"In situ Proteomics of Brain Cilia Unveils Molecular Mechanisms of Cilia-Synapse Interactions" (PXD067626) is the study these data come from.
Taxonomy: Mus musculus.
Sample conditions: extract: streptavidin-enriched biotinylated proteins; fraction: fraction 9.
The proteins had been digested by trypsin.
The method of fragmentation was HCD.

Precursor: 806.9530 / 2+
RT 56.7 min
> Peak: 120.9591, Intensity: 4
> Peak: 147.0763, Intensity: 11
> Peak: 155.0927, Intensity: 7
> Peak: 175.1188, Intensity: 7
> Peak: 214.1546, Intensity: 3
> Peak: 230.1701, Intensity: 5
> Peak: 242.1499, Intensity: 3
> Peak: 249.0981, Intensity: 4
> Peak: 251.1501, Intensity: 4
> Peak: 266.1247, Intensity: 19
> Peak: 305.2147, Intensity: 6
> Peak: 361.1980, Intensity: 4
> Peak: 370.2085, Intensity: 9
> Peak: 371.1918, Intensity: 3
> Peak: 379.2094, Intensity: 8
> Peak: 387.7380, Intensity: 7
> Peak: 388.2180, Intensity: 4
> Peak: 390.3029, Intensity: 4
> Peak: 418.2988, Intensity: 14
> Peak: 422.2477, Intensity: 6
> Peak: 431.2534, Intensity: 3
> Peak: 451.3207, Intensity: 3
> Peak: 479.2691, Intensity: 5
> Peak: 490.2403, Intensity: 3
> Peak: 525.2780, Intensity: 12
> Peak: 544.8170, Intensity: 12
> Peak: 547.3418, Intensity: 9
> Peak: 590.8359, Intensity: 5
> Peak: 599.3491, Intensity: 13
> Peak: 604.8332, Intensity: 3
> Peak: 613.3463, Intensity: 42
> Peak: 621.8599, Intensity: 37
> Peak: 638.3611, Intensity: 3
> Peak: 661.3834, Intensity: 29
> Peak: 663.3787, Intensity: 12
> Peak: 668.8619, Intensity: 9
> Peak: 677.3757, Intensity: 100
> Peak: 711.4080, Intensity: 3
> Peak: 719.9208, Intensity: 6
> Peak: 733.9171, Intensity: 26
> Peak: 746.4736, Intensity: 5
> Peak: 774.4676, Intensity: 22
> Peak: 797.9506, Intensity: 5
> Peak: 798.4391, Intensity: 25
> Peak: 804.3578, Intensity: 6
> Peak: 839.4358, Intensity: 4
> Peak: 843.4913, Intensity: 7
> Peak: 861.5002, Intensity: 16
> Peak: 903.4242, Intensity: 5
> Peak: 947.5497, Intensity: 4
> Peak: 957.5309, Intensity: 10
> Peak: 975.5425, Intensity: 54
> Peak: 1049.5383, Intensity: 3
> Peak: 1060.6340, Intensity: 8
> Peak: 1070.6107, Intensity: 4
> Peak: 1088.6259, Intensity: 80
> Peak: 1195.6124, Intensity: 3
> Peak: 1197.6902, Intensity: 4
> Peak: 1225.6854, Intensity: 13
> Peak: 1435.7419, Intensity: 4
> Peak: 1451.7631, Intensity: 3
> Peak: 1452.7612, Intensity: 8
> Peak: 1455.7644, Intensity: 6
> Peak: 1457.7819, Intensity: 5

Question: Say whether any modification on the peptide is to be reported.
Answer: Yes, namely a TMTpro tag on the N-terminus.

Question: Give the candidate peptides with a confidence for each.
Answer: {"(+304.21)-IENISNLHQLQ": "99%"}

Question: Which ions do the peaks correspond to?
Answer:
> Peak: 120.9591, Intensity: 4 [unassigned]
> Peak: 147.0763, Intensity: 11 [y1]
> Peak: 155.0927, Intensity: 7 [unassigned]
> Peak: 175.1188, Intensity: 7 [unassigned]
> Peak: 214.1546, Intensity: 3 [unassigned]
> Peak: 230.1701, Intensity: 5 [unassigned]
> Peak: 242.1499, Intensity: 3 [y2-H2O]
> Peak: 249.0981, Intensity: 4 [unassigned]
> Peak: 251.1501, Intensity: 4 [int(LH)]
> Peak: 266.1247, Intensity: 19 [int(HQ)]
> Peak: 305.2147, Intensity: 6 [cleaved tag]
> Peak: 361.1980, Intensity: 4 [unassigned]
> Peak: 370.2085, Intensity: 9 [y3-H2O]
> Peak: 371.1918, Intensity: 3 [y3-NH3]
> Peak: 379.2094, Intensity: 8 [int(LHQ)]
> Peak: 387.7380, Intensity: 7 [unassigned]
> Peak: 388.2180, Intensity: 4 [y3]
> Peak: 390.3029, Intensity: 4 [a1]
> Peak: 418.2988, Intensity: 14 [b1]
> Peak: 422.2477, Intensity: 6 [unassigned]
> Peak: 431.2534, Intensity: 3 [unassigned]
> Peak: 451.3207, Intensity: 3 [unassigned]
> Peak: 479.2691, Intensity: 5 [unassigned]
> Peak: 490.2403, Intensity: 3 [unassigned]
> Peak: 525.2780, Intensity: 12 [y4]
> Peak: 544.8170, Intensity: 12 [unassigned]
> Peak: 547.3418, Intensity: 9 [b2]
> Peak: 590.8359, Intensity: 5 [unassigned]
> Peak: 599.3491, Intensity: 13 [unassigned]
> Peak: 604.8332, Intensity: 3 [b8-NH3(2+)]
> Peak: 613.3463, Intensity: 42 [b8(2+)]
> Peak: 621.8599, Intensity: 37 [unassigned]
> Peak: 638.3611, Intensity: 3 [y5]
> Peak: 661.3834, Intensity: 29 [b3]
> Peak: 663.3787, Intensity: 12 [unassigned]
> Peak: 668.8619, Intensity: 9 [b9-NH3(2+)]
> Peak: 677.3757, Intensity: 100 [b9(2+)]
> Peak: 711.4080, Intensity: 3 [unassigned]
> Peak: 719.9208, Intensity: 6 [unassigned]
> Peak: 733.9171, Intensity: 26 [b10(2+)]
> Peak: 746.4736, Intensity: 5 [a4]
> Peak: 774.4676, Intensity: 22 [b4]
> Peak: 797.9506, Intensity: 5 [precursor-H2O(2+)]
> Peak: 798.4391, Intensity: 25 [precursor-NH3(2+)]
> Peak: 804.3578, Intensity: 6 [unassigned]
> Peak: 839.4358, Intensity: 4 [y7]
> Peak: 843.4913, Intensity: 7 [b5-H2O]
> Peak: 861.5002, Intensity: 16 [b5]
> Peak: 903.4242, Intensity: 5 [unassigned]
> Peak: 947.5497, Intensity: 4 [a6]
> Peak: 957.5309, Intensity: 10 [b6-H2O]
> Peak: 975.5425, Intensity: 54 [b6]
> Peak: 1049.5383, Intensity: 3 [y9-NH3]
> Peak: 1060.6340, Intensity: 8 [a7]
> Peak: 1070.6107, Intensity: 4 [b7-H2O]
> Peak: 1088.6259, Intensity: 80 [b7]
> Peak: 1195.6124, Intensity: 3 [y10]
> Peak: 1197.6902, Intensity: 4 [a8]
> Peak: 1225.6854, Intensity: 13 [b8]
> Peak: 1435.7419, Intensity: 4 [unassigned]
> Peak: 1451.7631, Intensity: 3 [unassigned]
> Peak: 1452.7612, Intensity: 8 [unassigned]
> Peak: 1455.7644, Intensity: 6 [unassigned]
> Peak: 1457.7819, Intensity: 5 [unassigned]